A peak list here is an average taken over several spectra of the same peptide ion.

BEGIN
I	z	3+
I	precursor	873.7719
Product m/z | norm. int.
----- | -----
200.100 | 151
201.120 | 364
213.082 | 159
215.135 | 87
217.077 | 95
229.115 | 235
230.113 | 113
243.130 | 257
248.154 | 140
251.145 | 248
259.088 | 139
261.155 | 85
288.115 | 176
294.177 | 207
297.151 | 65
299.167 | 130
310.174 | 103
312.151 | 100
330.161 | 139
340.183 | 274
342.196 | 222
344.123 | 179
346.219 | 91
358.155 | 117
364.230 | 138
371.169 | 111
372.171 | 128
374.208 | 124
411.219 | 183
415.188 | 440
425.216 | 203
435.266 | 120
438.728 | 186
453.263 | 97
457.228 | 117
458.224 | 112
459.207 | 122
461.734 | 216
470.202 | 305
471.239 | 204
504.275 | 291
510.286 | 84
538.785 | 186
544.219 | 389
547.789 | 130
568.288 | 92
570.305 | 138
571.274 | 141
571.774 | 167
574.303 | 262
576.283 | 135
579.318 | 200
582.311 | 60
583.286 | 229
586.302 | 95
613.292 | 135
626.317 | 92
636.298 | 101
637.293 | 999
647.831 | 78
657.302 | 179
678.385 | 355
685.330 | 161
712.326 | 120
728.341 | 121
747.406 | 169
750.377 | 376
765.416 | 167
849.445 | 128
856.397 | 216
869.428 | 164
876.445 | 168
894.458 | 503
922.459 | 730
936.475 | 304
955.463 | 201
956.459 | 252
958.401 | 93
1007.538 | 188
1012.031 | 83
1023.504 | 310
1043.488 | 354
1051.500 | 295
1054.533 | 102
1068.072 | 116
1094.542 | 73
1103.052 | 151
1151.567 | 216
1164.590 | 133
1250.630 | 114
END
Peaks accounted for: y2+ = 294.177, y3+ = 425.216, y5+ = 637.293, y6+ = 750.377, y7+ = 849.445, y8+ = 936.475, y9+ = 1023.504, y10+ = 1151.567, y10++ = 576.283, y11+ = 1250.630, y19++ = 1054.533, y20++ = 1103.052, b2+ = 229.115, b3+ = 415.188, b8+ = 958.401, y20-NH3++ = 1094.542, a2+ = 201.120, internal-AQV = 299.167, internal-PDM = 344.123, internal-WPS = 371.169, internal-EEI = 372.171, internal-PSTEE = 544.219, internal-PSTEEI = 657.302
Interpretation: DIWPSTEEIAQVVQSSVLPDMFK (near certain, 99%)
Modifications: none; Share of listed intensity explained: 32%

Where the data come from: The biological material was derived from Zea mays. Which fragmentation method? CID.